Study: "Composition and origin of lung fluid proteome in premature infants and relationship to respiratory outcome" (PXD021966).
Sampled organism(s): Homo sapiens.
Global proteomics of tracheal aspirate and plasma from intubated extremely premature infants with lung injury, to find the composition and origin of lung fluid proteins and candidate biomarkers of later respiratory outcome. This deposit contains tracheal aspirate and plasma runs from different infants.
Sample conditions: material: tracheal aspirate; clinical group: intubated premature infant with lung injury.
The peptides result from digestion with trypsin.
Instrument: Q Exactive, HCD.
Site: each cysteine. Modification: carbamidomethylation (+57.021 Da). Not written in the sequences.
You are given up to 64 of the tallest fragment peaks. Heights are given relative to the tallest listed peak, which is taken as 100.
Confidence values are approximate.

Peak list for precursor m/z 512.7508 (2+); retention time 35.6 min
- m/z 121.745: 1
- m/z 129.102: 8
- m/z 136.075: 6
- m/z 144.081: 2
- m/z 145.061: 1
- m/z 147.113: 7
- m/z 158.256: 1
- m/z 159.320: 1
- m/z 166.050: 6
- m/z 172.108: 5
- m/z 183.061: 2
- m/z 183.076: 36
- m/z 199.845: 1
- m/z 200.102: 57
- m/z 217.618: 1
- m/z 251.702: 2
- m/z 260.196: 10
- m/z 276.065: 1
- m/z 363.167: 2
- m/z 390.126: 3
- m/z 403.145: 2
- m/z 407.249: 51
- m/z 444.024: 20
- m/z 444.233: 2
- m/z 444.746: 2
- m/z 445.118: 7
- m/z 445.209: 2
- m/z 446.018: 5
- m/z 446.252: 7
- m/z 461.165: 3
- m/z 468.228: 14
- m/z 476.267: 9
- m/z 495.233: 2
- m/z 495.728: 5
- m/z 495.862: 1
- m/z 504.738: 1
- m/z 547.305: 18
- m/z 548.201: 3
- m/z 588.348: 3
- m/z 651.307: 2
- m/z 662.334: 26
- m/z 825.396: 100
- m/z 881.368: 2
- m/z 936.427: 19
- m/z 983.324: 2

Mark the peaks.
y1: 147.113
y2: 260.196
y4: 476.267
y5: 547.305
y6: 662.334
y7: 825.396
b2: 200.102
b3: 363.167
y1-H2O: 129.102
y8-NH3: 936.427
y8-H2O++: 468.228
b2-NH3: 183.076
b4-NH3: 461.165
a2: 172.108
internal-DASE: 403.145
immonium Y: 136.075

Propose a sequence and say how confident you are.
* AQYDASELK (confidence 99%)

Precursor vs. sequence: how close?
Error in ppm: -0.2 (calculated m/z 512.7509).

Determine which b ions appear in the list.
b2 and b3.

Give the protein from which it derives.
Annexin A2 (ANXA2, P07355), residues 107 to 115 (not unique: other genes encoding it, 1).